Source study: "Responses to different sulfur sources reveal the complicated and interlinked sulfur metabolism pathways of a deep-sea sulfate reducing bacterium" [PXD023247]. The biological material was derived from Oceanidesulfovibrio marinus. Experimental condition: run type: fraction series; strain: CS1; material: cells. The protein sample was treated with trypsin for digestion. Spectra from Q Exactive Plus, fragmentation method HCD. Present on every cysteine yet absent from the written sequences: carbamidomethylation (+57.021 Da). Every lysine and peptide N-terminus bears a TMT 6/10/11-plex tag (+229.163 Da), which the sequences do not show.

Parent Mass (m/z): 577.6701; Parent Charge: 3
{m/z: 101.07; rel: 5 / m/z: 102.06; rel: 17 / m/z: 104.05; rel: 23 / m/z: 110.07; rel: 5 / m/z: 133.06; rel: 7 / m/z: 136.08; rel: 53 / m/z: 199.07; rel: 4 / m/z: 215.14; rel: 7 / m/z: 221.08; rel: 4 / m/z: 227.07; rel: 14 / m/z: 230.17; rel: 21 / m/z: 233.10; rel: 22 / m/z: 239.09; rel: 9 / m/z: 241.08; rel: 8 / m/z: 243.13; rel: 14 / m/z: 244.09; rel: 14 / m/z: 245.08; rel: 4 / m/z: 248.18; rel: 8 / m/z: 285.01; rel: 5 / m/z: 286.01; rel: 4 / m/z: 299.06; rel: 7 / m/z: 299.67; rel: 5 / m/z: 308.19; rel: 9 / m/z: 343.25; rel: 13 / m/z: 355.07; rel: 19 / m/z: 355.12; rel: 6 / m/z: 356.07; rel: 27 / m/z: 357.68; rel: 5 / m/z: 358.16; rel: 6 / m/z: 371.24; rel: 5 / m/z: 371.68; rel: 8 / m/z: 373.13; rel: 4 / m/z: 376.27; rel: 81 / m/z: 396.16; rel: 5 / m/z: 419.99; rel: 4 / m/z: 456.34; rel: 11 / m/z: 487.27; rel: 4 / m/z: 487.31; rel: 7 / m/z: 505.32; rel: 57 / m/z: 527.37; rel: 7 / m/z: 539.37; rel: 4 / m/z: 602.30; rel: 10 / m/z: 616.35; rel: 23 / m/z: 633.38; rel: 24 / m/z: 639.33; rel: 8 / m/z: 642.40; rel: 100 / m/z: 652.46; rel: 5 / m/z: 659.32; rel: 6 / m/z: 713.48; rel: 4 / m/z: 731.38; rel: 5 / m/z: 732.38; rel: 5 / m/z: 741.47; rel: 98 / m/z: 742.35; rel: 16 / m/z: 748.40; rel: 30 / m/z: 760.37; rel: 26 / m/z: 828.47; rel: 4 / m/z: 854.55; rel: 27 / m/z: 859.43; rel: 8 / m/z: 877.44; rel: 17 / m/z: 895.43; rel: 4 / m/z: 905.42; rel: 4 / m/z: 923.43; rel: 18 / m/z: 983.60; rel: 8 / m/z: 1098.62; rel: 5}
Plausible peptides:
1) LLADVLEDQEK (prob. 99%)
Formula: C71[13C]8H133N15[15N]2O25
Calculated mass: 1729.9868 Da
Precursor mass error: +1.0 ppm
Explained intensity: 65%
Bonds covered: 10 of 10
Observed mass: 1729.988 Da
Order not shown by the fragments: none
Interpreted peaks:
376.27 → y1
505.32 → y2
633.38 → y3
748.40 → y4
877.44 → y5
343.25 → b1
456.34 → b2
527.37 → b3
642.40 → b4
741.47 → b5
854.55 → b6
983.60 → b7
1098.62 → b8
487.31 → y2-H2O
616.35 → y3-NH3
308.19 → y3-H2O(2+)
731.38 → y4-NH3
859.43 → y5-H2O
713.48 → a5
215.14 → internal LE-CO
227.07 → internal ED-H2O
243.13 → internal LE
244.09 → internal DQ
245.08 → internal ED
355.12 → internal EDQ-H2O
358.16 → internal LED
373.13 → internal EDQ
101.07 → Imm-Q
102.06 → Imm-E
230.17 → tag ion